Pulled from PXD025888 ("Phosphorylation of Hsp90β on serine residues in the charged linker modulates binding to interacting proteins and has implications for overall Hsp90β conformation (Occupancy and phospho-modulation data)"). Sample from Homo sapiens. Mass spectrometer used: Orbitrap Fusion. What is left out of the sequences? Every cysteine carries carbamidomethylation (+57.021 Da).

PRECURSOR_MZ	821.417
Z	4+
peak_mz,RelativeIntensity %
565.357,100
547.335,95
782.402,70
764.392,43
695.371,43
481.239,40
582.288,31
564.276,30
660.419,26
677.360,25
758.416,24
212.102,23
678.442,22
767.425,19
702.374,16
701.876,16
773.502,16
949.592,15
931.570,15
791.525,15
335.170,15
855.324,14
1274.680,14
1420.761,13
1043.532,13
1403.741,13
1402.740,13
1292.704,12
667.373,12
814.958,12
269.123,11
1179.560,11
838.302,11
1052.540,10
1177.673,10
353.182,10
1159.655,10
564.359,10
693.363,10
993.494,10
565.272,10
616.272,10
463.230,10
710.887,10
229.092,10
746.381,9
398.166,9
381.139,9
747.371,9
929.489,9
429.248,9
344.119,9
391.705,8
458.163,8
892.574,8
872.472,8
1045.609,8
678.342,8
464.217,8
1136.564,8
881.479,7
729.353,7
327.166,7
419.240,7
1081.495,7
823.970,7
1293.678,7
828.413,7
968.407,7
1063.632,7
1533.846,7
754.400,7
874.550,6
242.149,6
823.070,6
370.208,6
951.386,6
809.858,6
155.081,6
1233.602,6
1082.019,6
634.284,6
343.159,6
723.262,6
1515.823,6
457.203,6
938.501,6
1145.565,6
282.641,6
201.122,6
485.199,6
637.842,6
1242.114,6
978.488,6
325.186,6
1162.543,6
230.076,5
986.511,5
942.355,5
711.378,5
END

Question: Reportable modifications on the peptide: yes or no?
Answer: Yes, modified as follows: a heavy SILAC label on R29 and a heavy SILAC label on K30.

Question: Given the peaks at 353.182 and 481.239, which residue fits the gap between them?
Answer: A residue mass of 128.059, that of glutamine (Q), matches the observed gap of 128.057.

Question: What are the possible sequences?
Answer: PGPTQTLSPNGENNNDIIQDNNGTIIPFR(+10)K(+8)
Confidence: 0.99

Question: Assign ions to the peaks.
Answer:
b2+ 155.081
internal LS 201.122
internal PN 212.102
internal NN 229.092
internal ND 230.076
internal IQ 242.149
internal PNG 269.123
a4+ 325.186
internal PTQ 327.166
b4-H2O+ 335.170
internal NDI 343.159
internal NND 344.119
b4+ 353.182
internal PNGE 398.166
internal NNDI 457.203
internal NNND 458.163
b5-H2O+ 463.230
b5-NH3+ 464.217
b5+ 481.239
b6-H2O+ 564.276
b6-H2O+ isotope 565.272
y4+ 565.357
b6+ 582.288
y11-H2O++ 637.842
a7+ 667.373
b7-H2O+ 677.360
b7-NH3+ 678.342
y5+ 678.442
b7+ 695.371
y12-H2O++ 701.876
y12-NH3++ 702.374
y12++ 710.887
y12++ isotope 711.378
a8+ 754.400
y13-H2O++ 758.416
b8-H2O+ 764.392
y13++ 767.425
b8+ 782.402
y6+ 791.525
y14-H2O++ 814.958
y14++ 823.970
y15-H2O++ 872.472
y7-H2O+ 874.550
y15++ 881.479
y7+ 892.574
y16-H2O++ 929.489
y8-H2O+ 931.570
y16++ 938.501
y8+ 949.592
y17-H2O++ 986.511
b10+ 993.494
y28+++ 1043.532
y9-H2O+ 1045.609
y18++ 1052.540
y9+ 1063.632
y20-H2O++ 1136.564
y20++ 1145.565
y10-H2O+ 1159.655
b12-NH3+ 1162.543
y10+ 1177.673
b12+ 1179.560
y22-H2O++ 1242.114
y11-H2O+ 1274.680
y11+ 1292.704
y12-H2O+ 1402.740
y12-NH3+ 1403.741
y12+ 1420.761
y13-H2O+ 1515.823
y13+ 1533.846